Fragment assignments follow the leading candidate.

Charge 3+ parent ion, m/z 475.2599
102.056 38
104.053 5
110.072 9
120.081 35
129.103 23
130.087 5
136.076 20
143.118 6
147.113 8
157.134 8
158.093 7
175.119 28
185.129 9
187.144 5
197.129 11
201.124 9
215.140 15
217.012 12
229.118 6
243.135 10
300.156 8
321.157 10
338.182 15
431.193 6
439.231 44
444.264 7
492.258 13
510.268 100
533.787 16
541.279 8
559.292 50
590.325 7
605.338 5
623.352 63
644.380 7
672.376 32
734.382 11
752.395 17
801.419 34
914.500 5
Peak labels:
175.119  y(1)
338.182  y(2)
439.231  y(3)
510.268  y(4)
623.352  y(5)
752.395  y(6)
444.264  b(4)
559.292  b(5)
672.376  b(6)
801.419  b(7)
914.500  b(8)
158.093  y(1)-17
321.157  y(2)-17
492.258  y(4)-18
605.338  y(5)-18
734.382  y(6)-18
541.279  b(5)-18
644.380  a(6)
157.134  int(AL-28)
185.129  int(AL)
201.124  int(LD-28)
215.140  int(IE-28)
229.118  int(LD)
243.135  int(IE)
300.156  int(ALD)
102.056  E immonium
104.053  M immonium
136.076  Y immonium
Best match: KMALDIEIATYR
Probability: 0.99
Mods: none
Error: +2.7 ppm
Bonds covered: 8 of 11
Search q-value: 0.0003
Specificity: one end was not made by the enzyme
Residues the ladder does not order: K1-L4

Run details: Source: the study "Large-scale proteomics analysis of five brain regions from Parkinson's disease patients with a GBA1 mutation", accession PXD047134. Species of origin: Homo sapiens. Digestion of the proteins employed trypsin. Data were collected with HCD fragmentation on Q Exactive HF.